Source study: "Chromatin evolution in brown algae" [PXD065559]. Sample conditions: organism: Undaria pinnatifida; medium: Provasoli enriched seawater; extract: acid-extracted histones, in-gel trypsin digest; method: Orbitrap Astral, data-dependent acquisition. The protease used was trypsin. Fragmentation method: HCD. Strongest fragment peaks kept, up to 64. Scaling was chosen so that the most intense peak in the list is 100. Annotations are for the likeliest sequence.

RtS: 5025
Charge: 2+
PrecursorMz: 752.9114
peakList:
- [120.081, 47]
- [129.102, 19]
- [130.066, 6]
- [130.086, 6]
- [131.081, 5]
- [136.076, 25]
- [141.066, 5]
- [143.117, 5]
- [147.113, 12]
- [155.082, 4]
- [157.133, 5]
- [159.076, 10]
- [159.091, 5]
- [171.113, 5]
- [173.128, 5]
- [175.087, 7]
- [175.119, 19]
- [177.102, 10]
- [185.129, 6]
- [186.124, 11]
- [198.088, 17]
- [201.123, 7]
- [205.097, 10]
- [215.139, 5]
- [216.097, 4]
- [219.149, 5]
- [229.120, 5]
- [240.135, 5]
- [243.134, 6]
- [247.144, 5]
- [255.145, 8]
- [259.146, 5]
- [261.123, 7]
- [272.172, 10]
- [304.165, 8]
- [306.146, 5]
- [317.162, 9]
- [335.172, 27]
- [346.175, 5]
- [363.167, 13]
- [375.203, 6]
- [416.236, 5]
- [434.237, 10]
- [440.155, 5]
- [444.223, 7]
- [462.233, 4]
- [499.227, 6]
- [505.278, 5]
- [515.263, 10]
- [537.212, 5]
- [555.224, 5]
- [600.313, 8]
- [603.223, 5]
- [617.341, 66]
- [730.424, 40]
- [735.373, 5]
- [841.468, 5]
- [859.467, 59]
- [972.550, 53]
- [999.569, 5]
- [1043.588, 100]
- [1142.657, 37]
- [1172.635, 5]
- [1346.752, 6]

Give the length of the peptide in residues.
Residues: 14.

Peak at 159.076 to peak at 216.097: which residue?
Gap: 57.021 | Match: glycine (G) | Residue mass: 57.021

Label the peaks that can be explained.
y1 at 175.119, y2 at 272.172, y5 at 617.341, y6 at 730.424, y7 at 859.467, y8 at 972.550, y9 at 1043.588, y10 at 1142.657, y12 at 1346.752, b2 at 159.076, b3 at 216.097, b4 at 363.167, b5 at 462.233, y2-17 at 255.145, y5-17 at 600.313, b2-18 at 141.066, b3-18 at 198.088, b5-18 at 444.223, b6-18 at 515.263, a2 at 131.081, a4 at 335.172, a5 at 434.237, int(VA-28) at 143.117, int(AI-28) at 157.133, int(VA) at 171.113, int(GF-28) at 177.102, int(AI) at 185.129, int(GF) at 205.097, int(IE-28) at 215.139, int(FV-28) at 219.149, int(IE) at 243.134, int(FV) at 247.144, int(GFV) at 304.165, int(TGF) at 306.146, int(PFT) at 346.175, int(GFVA) at 375.203, imm. F at 120.081

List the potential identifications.
GTGFVAIEIPFTPR
Confidence in the match: 99%

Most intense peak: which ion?
Peak at m/z 1043.588, assigned y9: the last 9 residues (AIEIPFTPR), charge 1+.

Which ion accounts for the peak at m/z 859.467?
For m/z 859.467, the assignment is y7: the last 7 residues (EIPFTPR), charge 1+.